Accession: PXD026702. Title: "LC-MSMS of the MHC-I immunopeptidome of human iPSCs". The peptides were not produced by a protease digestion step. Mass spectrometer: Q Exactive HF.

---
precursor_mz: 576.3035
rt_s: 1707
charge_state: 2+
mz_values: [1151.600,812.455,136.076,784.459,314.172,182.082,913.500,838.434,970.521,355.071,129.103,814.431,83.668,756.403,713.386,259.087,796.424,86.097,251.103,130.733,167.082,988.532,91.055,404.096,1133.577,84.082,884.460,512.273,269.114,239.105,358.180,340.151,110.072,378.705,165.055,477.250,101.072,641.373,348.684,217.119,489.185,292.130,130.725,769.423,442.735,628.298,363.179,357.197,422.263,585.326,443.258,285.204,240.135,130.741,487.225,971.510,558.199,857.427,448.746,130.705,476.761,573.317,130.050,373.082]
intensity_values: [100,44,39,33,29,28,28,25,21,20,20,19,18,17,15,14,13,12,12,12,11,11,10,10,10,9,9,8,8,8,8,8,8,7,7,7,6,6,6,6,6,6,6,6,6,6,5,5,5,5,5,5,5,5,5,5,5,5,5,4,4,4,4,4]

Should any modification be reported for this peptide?
No modification to report.

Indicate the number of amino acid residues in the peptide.
9 amino acid residues.

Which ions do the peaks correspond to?
y1 182.082
y2 239.105
y3 340.151
b2 285.204
b3 422.263
b4 585.326
b5 713.386
b5²⁺ 357.197
b6 812.455
b7 913.500
b8 970.521
b5-NH3²⁺ 348.684
b7-NH3²⁺ 448.746
b8-H2O²⁺ 476.761
b8-NH3²⁺ 477.250
a6 784.459
parent 1151.600
immonium K-NH3 84.082
immonium Q 101.072
immonium H 110.072
immonium Y 136.076

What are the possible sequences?
RKHYQVTGY
Confidence in the match: 99%

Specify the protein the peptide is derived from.
Protein O-mannosyl-transferase 2 (POMT2, Q9UKY4), residues 434 to 442.